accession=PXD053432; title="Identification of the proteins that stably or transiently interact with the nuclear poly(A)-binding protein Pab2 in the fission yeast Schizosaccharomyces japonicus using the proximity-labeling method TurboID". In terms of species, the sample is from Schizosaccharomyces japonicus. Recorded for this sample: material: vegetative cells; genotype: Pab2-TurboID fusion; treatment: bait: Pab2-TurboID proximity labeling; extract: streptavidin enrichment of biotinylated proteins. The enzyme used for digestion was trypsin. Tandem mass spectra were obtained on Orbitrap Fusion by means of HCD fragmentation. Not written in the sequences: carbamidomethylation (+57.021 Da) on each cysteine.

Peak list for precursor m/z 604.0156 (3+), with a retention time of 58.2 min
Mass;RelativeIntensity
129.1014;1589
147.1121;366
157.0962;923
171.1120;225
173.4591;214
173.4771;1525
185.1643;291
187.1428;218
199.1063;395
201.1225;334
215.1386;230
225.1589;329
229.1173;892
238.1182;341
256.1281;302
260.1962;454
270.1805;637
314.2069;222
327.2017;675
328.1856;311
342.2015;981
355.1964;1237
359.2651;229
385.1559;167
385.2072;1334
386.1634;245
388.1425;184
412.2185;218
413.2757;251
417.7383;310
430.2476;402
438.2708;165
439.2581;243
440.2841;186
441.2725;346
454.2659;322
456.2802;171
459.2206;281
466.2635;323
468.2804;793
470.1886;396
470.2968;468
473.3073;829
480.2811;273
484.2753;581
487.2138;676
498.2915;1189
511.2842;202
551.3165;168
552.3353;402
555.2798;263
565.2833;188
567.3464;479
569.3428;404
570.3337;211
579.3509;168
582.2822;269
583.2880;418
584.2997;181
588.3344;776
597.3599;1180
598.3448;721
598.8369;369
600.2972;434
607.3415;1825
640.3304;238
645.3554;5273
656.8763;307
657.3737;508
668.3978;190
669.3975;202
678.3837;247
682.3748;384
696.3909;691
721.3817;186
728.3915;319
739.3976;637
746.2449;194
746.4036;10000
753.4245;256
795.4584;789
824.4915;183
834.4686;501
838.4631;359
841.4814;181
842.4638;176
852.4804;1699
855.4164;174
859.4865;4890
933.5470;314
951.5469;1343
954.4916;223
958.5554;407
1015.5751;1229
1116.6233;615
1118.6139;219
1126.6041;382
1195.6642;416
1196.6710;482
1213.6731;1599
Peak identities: 129.10 a2, 147.11 y1, 157.10 b2, 171.11 internal-PT-CO, 187.14 internal-IT-CO, 199.11 internal-PT, 201.12 internal-LD-CO, 215.14 internal-IT, 229.12 internal-LD, 238.12 internal-PTG-H2O, 256.13 internal-PTG, 260.20 y2, 270.18 b3, 314.21 internal-VIT, 327.20 internal-NVL, 328.19 internal-VLD, 342.20 internal-LDI, 355.20 internal-VPTG, 359.27 y3, 385.21 b4, 386.16 internal-GDNV, 388.14 internal-TGDN, 430.25 y8²⁺, 441.27 internal-VLDI, 456.28 y4-NH3, 468.28 internal-PTGVI, 470.30 a5, 473.31 y4, 480.28 b5-H2O, 498.29 b5, 579.35 b6-H2O, 588.33 y5, 597.36 b6, 598.34 prec-NH3³⁺, 607.34 y12²⁺, 645.36 y6, 656.88 y13²⁺, 728.39 y7-H2O, 746.40 y7, 795.46 b8, 824.49 a9, 834.47 b9-H2O, 841.48 y8-H2O, 842.46 y8-NH3, 852.48 b9, 859.49 y8, 933.55 b10-H2O, 951.55 b10, 958.56 y9, 1015.58 y10, 1116.62 y11, 1195.66 y12-H2O, 1196.67 y12-H2O 13C, 1213.67 y12
Proposed peptide: GVLDIVPTGVITGDNVLK
Confidence: 0.99
Close rivals: none
Modifications: none
Mass error: +0.1 ppm
Intensity explained: 77%
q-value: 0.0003
Stretches of unproven order: G1-V2